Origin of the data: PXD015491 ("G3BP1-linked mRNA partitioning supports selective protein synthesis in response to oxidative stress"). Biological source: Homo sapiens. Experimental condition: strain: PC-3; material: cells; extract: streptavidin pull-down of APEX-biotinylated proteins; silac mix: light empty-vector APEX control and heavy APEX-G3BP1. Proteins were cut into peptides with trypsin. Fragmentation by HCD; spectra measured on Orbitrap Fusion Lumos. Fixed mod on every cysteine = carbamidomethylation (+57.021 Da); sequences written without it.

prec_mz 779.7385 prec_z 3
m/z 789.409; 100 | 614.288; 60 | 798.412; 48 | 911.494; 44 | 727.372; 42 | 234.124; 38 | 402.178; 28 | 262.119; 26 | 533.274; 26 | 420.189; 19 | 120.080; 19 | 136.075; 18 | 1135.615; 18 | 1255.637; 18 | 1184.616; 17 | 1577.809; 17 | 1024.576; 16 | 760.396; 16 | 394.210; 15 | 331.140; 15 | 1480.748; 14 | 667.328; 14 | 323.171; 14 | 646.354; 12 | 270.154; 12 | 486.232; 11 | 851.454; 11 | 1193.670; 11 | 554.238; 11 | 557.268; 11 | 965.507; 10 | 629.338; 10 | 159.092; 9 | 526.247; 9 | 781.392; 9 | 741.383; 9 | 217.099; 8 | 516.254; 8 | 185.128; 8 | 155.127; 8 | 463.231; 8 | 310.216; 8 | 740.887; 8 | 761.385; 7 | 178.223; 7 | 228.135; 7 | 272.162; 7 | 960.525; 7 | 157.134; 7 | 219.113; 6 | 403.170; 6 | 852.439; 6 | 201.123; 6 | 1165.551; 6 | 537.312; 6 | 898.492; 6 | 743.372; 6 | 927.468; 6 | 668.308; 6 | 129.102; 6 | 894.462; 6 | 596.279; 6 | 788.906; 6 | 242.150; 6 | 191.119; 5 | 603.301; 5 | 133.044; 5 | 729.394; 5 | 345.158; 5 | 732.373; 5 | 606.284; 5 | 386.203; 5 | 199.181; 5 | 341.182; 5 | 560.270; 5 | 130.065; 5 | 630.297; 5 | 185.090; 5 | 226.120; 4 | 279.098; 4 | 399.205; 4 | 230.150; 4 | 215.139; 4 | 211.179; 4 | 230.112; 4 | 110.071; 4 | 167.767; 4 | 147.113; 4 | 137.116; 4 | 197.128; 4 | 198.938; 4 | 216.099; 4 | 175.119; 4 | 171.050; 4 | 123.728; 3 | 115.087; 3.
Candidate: NFSAIINPPQACILAIGASEDK[Label:13C(6)15N(2)]
Certainty: almost certain
Monoisotopic mass: 2336.1926 Da
Precursor error: +0.5 ppm
Organism: Homo sapiens
Measured neutral mass: 2336.194 Da
Order not shown by the fragments: N1-F2, S3-A4, P9-Q10, S19-E20
Fragment ions: 155.13 (y1 +K[Label:13C(6)15N(2)]); 270.15 (y2 +D); 486.23 (y4 +SE); 557.27 (y5 +A); 614.29 (y6 +G); 727.37 (y7 +I); 798.41 (y8 +A); 911.49 (y9 +L); 1024.58 (y10 +I); 1184.62 (y11 +C); 1255.64 (y12 +A); 1480.75 (y14 +PQ); 740.89 (y14^2); 1577.81 (y15 +P); 789.41 (y15^2); 262.12 (b2 +NF); 420.19 (b4 +SA); 533.27 (b5 +I); 646.35 (b6 +I); 760.40 (b7 +N); 137.12 (y1-18); 596.28 (y6-18); 781.39 (y8-17); 894.46 (y9-17); 732.37 (y14-17^2); 331.14 (b3-18); 402.18 (b4-18); 516.25 (b5-17); 629.34 (b6-17); 743.37 (b7-17); 234.12 (a2); 157.13 (internal-AI-28); 185.13 (internal-AI); 216.10 (internal-GAS); 226.12 (internal-PQ); 228.14 (internal-IN); 242.15 (internal-AIG); 272.16 (internal-SAI); 323.17 (internal-PPQ); 345.16 (internal-ACI); 394.21 (internal-PPQA); 554.24 (internal-PPQAC); 667.33 (internal-PPQACI); 120.08 (imm F); 133.04 (imm C(cam)); 741.38 (y14^2+i)